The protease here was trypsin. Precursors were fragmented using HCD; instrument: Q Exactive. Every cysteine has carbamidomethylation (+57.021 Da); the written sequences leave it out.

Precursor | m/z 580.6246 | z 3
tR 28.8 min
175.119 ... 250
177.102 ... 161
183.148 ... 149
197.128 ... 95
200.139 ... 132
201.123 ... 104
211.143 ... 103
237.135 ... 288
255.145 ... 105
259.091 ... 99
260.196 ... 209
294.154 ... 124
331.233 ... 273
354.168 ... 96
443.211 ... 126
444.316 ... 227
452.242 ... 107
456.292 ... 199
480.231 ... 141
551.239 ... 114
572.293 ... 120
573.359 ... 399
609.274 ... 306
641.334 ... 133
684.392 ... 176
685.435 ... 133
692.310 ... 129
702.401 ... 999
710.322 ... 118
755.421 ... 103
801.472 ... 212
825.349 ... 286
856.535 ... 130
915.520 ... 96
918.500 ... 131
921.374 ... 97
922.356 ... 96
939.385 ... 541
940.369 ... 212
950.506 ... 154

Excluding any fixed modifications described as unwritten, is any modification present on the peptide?
No, none.

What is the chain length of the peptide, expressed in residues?
15 residues in total.

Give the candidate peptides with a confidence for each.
{"VHGWETDNVEEIALK": "99%"}

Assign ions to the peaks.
{"260.20": "y2", "331.23": "y3", "444.32": "y4", "573.36": "y5", "702.40": "y6", "801.47": "y7", "237.14": "b2", "294.15": "b3", "480.23": "b4", "609.27": "b5", "710.32": "b6", "825.35": "b7", "939.39": "b8", "684.39": "y6-18", "692.31": "b6-18", "921.37": "b8-18", "922.36": "b8-17", "452.24": "a4", "259.09": "int(EE)", "443.21": "int(EEIA)"}

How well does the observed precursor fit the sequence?
-0.4 ppm, based on a calculated m/z of 580.6248.

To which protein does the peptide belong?
Adenosine kinase (LOC104230519, A0A1U7X455, Nicotiana sylvestris), residues 228 to 242 (not unique: other genes encoding it, 4).

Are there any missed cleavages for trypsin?
Missed cleavages: none.

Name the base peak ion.
That's y6 at m/z 702.401, in other words the last 6 residues (EEIALK), charge 1+.